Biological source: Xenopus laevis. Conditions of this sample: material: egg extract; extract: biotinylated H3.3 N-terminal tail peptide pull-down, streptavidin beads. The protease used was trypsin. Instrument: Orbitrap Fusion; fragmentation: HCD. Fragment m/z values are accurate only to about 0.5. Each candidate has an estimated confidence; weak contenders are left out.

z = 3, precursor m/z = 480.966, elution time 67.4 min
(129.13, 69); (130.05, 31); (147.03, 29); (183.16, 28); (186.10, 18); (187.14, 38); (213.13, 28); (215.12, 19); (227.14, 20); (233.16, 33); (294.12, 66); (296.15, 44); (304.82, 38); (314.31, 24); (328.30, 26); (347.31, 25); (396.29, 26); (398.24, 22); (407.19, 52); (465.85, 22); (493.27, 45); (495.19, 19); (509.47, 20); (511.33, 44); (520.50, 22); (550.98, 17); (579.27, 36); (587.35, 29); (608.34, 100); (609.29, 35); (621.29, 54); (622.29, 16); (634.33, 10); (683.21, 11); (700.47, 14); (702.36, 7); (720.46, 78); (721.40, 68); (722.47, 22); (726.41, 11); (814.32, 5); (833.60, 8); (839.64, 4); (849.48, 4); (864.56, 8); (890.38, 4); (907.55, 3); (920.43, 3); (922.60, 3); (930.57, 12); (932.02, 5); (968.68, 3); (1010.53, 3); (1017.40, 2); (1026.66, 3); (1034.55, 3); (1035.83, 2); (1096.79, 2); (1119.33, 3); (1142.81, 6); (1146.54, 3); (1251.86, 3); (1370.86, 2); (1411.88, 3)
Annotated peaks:
y(1) 147.03
y(2) 294.12
y(3) 407.19
y(4) 520.50
y(5) 621.29
y(6) 720.46
y(7) 833.60
y(8) 930.57
y(8)++ 465.85
y(10) 1142.81
b(4) 396.29
b(5) 511.33
b(6) 608.34
b(6)++ 304.82
b(10) 1034.55
y(1)-H2O 129.13
y(6)-H2O 702.36
b(5)-H2O 493.27
b(6) 13C 609.29
y(5) 13C 622.29
Suggested sequence: LGKPDPIVTIIFK [confident, 99%]
Modifications: none
Explained intensity: 52%
Cleavages seen: 10 of 12
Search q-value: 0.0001
Precursor neutral mass: 1439.876 Da
Stretches of unproven order: L1-K3